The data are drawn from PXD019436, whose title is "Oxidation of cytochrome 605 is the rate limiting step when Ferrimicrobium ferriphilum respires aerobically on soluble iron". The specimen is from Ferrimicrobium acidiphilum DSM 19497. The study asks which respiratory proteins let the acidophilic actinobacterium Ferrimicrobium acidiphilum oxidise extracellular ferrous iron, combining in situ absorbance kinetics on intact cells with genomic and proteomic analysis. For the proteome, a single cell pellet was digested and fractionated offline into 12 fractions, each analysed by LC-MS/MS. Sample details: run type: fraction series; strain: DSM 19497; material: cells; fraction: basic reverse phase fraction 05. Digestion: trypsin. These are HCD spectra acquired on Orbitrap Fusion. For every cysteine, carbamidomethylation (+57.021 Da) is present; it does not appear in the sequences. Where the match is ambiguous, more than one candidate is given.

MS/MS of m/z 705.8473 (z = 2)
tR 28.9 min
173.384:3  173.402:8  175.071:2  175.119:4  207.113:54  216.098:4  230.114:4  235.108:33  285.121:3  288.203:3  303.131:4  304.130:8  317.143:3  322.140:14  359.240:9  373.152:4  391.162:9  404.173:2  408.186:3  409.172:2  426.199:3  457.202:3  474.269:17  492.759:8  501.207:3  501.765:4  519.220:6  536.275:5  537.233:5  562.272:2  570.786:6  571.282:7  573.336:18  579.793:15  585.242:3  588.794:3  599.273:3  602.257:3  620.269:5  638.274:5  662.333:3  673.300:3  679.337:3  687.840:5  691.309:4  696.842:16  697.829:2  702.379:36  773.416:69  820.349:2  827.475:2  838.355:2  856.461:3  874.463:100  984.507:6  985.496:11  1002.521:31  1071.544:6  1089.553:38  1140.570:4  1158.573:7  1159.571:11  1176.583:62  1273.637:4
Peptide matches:
1. SFSSQTAEVDALR - confident
Precursor mass error: +1.0 ppm
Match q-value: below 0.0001
Protein match: Bacterial extracellular solute-binding protein (FEAC_02050, A0A0D8FX36)
Taxon: Ferrimicrobium acidiphilum
Residues the ladder does not order: none
Assignments: [(874.463, "y8"), (773.416, "y7"), (1176.583, "y11"), (207.113, "a2"), (1089.553, "y10"), (702.379, "y6"), (235.108, "b2"), (1002.521, "y9"), (573.336, "y5"), (474.269, "y4"), (696.842, "precursor-18^2"), (579.793, "y11-18^2"), (322.140, "b3"), (985.496, "y9-17"), (359.240, "y3"), (391.162, "b4-18"), (304.130, "b3-18"), (492.759, "y9-18^2"), (1158.573, "y11-18"), (984.507, "y9-18"), (1071.544, "y10-18"), (519.220, "b5-18"), (638.274, "b6"), (537.233, "b5"), (620.269, "b6-18"), (536.275, "y10-18^2"), (691.309, "b7-18"), (501.765, "y9^2"), (175.119, "y1"), (303.131, "internal-SSQ"), (230.114, "internal-QT"), (216.098, "internal-SQ"), (662.333, "y12^2"), (588.794, "y11^2"), (856.461, "y8-18"), (285.121, "internal-SSQ-18"), (288.203, "y2"), (317.143, "internal-SQT"), (175.071, "internal-SS"), (820.349, "b8-18"), (838.355, "b8"), (409.172, "b4")]